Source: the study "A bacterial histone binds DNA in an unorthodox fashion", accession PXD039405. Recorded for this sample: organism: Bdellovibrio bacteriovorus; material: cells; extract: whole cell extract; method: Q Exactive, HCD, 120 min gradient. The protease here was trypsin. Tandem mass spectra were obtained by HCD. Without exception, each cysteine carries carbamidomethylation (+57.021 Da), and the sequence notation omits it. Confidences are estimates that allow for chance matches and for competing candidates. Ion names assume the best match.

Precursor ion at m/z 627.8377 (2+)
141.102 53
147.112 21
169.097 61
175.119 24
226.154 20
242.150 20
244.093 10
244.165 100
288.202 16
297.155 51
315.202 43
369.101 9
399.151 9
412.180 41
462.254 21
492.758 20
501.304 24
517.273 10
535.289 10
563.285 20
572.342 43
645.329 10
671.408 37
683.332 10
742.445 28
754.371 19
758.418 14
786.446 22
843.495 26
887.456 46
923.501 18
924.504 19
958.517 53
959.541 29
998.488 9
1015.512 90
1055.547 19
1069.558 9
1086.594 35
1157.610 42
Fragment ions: y1 +K at 147.112 | y2 +P at 244.165 | y3 +A at 315.202 | y5 +SV at 501.304 | y6 +A at 572.342 | y7 +V at 671.408 | y8 +A at 742.445 | y9 +T at 843.495 | y10 +D at 958.517 | y11 +Q at 1086.594 | y12 +A at 1157.610 | b2 +PA at 169.097 | b3 +Q at 297.155 | b4 +D at 412.180 | b7 +TAV at 683.332 | b8 +A at 754.371 | y2-H2O at 226.154 | y11-NH3 at 1069.558 | a2 at 141.102 | int AVA at 242.150 | int QD at 244.093
Likeliest peptide: PAQDTAVASVAPK
Match confidence: 0.99
Mass error: -0.6 ppm
Intensity explained: 64%
Bonds covered: 11 of 12
Protein: Coenzyme A biosynthesis bifunctional protein CoaBC (dfp, Q6MHI1)
Location: 173-185
Residues whose order the peaks leave open: S9-V10